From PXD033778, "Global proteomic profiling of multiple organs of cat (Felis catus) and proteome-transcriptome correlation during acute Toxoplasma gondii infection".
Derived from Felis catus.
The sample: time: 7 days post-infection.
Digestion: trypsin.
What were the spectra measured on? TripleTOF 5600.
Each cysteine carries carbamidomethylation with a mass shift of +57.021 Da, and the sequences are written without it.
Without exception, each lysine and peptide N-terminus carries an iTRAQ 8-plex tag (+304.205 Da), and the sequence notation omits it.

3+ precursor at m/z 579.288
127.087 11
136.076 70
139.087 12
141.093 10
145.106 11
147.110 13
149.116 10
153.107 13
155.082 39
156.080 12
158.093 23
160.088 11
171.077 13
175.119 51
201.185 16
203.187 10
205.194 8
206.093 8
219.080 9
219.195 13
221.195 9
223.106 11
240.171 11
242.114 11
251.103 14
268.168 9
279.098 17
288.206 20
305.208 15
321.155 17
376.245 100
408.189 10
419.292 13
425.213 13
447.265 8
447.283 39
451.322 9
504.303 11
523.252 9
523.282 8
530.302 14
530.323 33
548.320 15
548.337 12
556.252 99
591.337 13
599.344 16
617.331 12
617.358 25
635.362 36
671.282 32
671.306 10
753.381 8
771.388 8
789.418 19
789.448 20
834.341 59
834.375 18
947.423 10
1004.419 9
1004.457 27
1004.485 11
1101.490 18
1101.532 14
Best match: AATSPGIYDMSYR [near certain, 99%]
Chemical formula: C69[13C]7H118N19[15N]O24S
Monoisotopic mass: 1734.8554 Da
Explained intensity: 65%
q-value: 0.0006
Protein match: VWFD domain-containing protein (FCGBP, A0ABI8AHQ9)
Location: 2893-2905
Taxon: Felis catus
Observed mass: 1734.842 Da
Order not fixed by the main ion series: S11-Y12
Interpreted peaks:
ion	m/z
internal-PG-CO	127.087
imm Y	136.076
internal-PG	155.082
y1-NH3	158.093
y1	175.119
internal-MS	219.080
internal-SY-CO	223.106
internal-SPG	242.114
internal-SY	251.103
internal-YD	279.098
y2-NH3	321.155
b1	376.245
y3-NH3	408.189
a2	419.292
y3	425.213
b2	447.283
b3-H2O	530.323
b3	548.337
y4	556.252
b4-H2O	617.358
b4	635.362
y5	671.282
b6	789.448
y6	834.341
y7	947.423
y8	1004.457
y9	1101.490